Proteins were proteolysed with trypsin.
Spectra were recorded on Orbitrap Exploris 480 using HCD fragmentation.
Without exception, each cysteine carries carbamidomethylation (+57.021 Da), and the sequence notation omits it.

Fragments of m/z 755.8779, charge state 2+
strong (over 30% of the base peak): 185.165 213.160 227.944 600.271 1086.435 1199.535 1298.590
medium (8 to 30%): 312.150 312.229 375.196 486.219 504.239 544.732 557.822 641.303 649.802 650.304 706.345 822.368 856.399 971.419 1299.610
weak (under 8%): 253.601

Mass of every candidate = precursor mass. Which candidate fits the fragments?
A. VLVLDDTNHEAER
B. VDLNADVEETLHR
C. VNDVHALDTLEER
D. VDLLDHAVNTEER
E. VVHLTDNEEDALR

(A)

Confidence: high
Assignments:
| m/z | ion |
|---|---|
| 185.165 | a2 |
| 213.160 | b2 |
| 312.229 | b3 |
| 375.196 | y3 |
| 486.219 | y8(2+) |
| 504.239 | y4 |
| 600.271 | y10(2+) |
| 641.303 | y5 |
| 649.802 | y11(2+) |
| 650.304 | y11(2+)+i |
| 706.345 | y12(2+) |
| 856.399 | y7 |
| 971.419 | y8 |
| 1086.435 | y9 |
| 1199.535 | y10 |
| 1298.590 | y11 |